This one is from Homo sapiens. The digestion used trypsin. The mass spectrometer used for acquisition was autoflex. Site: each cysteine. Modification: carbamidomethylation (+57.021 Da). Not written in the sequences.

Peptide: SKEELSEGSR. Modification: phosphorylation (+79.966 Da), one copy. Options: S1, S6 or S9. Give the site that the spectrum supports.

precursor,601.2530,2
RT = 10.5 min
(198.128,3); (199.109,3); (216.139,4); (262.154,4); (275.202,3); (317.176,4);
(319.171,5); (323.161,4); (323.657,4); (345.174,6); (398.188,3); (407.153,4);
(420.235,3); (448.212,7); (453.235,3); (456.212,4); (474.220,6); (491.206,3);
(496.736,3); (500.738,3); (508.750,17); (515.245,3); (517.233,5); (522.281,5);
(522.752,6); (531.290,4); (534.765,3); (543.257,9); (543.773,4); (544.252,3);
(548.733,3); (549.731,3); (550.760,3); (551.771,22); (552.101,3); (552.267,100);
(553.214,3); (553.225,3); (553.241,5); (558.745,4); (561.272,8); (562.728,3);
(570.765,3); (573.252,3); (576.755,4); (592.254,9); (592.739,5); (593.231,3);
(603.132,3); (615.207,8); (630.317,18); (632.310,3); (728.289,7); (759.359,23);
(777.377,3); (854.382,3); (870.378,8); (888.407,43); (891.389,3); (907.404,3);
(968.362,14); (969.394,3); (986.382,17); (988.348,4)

With the modification at S6, the peptide reads SKEELS[+79.9663]EGSR. The observation of y2 at 262.154, y3 at 319.171 and y4 at 448.212 is consistent with S6 and inconsistent with S9. Putting the modification on S6 matches y5 at 615.207, y6 at 728.289 and y8 at 986.382; putting it on S1 does not.

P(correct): 99%
Explained peaks:
* 552.27 = p-H3PO4 2+
* 888.41 = y8-H3PO4
* 759.36 = y7-H3PO4
* 630.32 = y6-H3PO4
* 508.75 = y9-H3PO4 2+
* 986.38 = y8
* 968.36 = y8-H2O
* 592.25 = p-H2O 2+
* 615.21 = y5
* 448.21 = y4
* 728.29 = y6
* 474.22 = b4
* 345.17 = b3
* 319.17 = y3
* 517.23 = y5-H3PO4
* 592.74 = p-NH3 2+
* 216.14 = b2
* 456.21 = b4-H2O
* 262.15 = y2
* 317.18 = a3
* 199.11 = b2-NH3
* 548.73 = y9-H2O 2+